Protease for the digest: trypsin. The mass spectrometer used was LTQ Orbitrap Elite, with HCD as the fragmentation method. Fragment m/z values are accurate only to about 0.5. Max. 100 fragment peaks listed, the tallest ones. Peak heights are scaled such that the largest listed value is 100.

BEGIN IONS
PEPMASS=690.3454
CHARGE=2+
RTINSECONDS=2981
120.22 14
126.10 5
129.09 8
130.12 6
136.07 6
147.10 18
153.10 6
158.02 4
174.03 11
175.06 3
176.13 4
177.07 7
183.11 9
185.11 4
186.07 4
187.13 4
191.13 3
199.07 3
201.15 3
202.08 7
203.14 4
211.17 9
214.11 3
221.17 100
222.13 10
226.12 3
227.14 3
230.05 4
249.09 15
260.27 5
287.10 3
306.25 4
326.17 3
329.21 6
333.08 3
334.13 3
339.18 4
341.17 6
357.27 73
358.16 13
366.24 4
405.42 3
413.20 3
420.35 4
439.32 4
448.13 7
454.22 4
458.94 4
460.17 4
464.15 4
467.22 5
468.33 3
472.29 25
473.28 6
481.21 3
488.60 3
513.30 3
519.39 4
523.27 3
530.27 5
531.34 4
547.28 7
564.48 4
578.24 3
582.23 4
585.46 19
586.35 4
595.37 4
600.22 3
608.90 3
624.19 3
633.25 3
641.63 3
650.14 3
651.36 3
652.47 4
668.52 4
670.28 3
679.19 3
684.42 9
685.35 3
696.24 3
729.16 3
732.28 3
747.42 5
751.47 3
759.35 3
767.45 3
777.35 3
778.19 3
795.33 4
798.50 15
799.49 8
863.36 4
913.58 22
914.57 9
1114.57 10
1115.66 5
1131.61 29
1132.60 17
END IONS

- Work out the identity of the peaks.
  120.22 → F immonium
129.09 → y(1)-H2O
147.10 → y(1)
221.17 → a(2)
249.09 → b(2)
260.27 → y(2)
357.27 → y(3)
358.16 → y(3) isotope
467.22 → b(3)
472.29 → y(4)
473.28 → y(4) isotope
582.23 → b(4)
585.46 → y(5)
586.35 → y(5) isotope
684.42 → y(6)
685.35 → y(6) isotope
696.24 → b(5)
777.35 → b(6)-H2O
795.33 → b(6)
798.50 → y(7)
799.49 → y(7) isotope
913.58 → y(8)
914.57 → y(8) isotope
1114.57 → y(9)-NH3
1115.66 → y(9)-NH3 isotope
1131.61 → y(9)
1132.60 → y(9) isotope

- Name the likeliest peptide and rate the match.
  1) TFW(diox)DNVIDPLK 90%

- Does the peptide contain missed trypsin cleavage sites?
  Count: 0.